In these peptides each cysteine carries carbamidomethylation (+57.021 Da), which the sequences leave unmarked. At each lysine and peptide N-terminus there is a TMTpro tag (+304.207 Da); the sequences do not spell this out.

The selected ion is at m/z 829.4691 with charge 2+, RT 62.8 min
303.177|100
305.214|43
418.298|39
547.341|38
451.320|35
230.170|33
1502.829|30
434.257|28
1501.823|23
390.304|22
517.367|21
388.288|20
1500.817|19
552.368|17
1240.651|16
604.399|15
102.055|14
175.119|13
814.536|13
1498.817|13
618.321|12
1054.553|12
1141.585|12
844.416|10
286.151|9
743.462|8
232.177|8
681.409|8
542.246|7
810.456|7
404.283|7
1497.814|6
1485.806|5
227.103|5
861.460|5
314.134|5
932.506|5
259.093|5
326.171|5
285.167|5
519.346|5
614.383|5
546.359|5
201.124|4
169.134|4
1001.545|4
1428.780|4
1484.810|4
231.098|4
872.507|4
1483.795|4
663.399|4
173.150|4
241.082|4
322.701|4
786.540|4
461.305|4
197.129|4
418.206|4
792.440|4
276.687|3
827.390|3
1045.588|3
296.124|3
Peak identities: E immonium = 102.055, y1 = 175.119, y2-H2O = 285.167, y2-NH3 = 286.151, int. PES-H2O = 296.124, y2 = 303.177, whole tag = 305.214, int. PES = 314.134, a1 = 390.304, y3 = 418.206, b1 = 418.298, b2 = 517.367, int. PESLD = 542.246, b3 = 604.399, y5 = 618.321, a5 = 786.540, b5 = 814.536, y7-NH3 = 827.390, y7 = 844.416, y9 = 1054.553, y10 = 1141.585, y11 = 1240.651
Candidates, best first:
#1 IVSPLPESLDQR 45%
#2 IVSPLPESIDQR 45%
Leucine and isoleucine cannot be told apart here.
Measured neutral mass: 1656.924 Da

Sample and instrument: Source organism: Arabidopsis thaliana. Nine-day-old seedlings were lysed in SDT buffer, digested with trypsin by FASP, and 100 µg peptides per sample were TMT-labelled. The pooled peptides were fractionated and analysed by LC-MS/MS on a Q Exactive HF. Proteolytic enzyme: trypsin. Fragment spectra were generated by HCD and measured on Q Exactive HF.